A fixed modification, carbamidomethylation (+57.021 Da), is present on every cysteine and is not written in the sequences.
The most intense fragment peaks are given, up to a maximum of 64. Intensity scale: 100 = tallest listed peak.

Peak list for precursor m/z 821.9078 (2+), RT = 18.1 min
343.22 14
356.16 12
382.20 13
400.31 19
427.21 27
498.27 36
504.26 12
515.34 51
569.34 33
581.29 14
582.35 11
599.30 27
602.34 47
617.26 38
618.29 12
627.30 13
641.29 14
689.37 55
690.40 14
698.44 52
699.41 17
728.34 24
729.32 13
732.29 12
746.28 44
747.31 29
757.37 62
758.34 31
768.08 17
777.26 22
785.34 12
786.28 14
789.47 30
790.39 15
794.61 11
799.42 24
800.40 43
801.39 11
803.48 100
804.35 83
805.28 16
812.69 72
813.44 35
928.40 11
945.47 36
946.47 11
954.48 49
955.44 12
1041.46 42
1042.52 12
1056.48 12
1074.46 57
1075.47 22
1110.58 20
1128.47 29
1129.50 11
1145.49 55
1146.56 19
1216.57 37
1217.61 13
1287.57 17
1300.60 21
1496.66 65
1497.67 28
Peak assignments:
m/z 343.22: y3
m/z 400.31: y4
m/z 515.34: y5
m/z 602.34: y6
m/z 689.37: y7
m/z 945.47: y9
m/z 1074.46: y10
m/z 1145.49: y11
m/z 1216.57: y12
m/z 1287.57: y13
m/z 356.16: b5
m/z 427.21: b6
m/z 498.27: b7
m/z 569.34: b8
m/z 698.44: b9
m/z 954.48: b11
m/z 1041.46: b12
m/z 1300.60: b15
m/z 1496.66: b17
m/z 382.20: y4-H2O
m/z 799.42: y8-H2O
m/z 800.40: y8-NH3
m/z 928.40: y9-NH3
m/z 1056.48: y10-H2O
m/z 1110.58: b13-H2O
m/z 1128.47: b13 or y11-NH3
m/z 812.69: precursor-H2O^2
m/z 690.40: y7 M+1
m/z 699.41: b9 M+1
m/z 801.39: y8-NH3 M+1
m/z 946.47: y9 M+1
m/z 955.44: b11 M+1
m/z 1042.52: b12 M+1
m/z 1075.47: y10 M+1
m/z 1146.56: y11 M+1
m/z 1217.61: y12 M+1
m/z 1497.67: b17 M+1
Best candidate: AAAAAAAAEQQSSN[Deamidated]GPVK (0.95)
PTMs: deamidation on N14 | Molecular formula: C67H111N21O27 | Theoretical neutral mass: 1641.7958 Da | Precursor mass error: +3.2 ppm | Stretches of unproven order: P16-V17

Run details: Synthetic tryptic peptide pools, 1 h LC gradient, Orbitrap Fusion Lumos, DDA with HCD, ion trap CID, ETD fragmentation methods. The sample: run type: standard; material: synthetic tryptic peptide pool. Fragmentation type: CID. Fragment m/z values are accurate only to about 0.5. Source: synthetic peptides.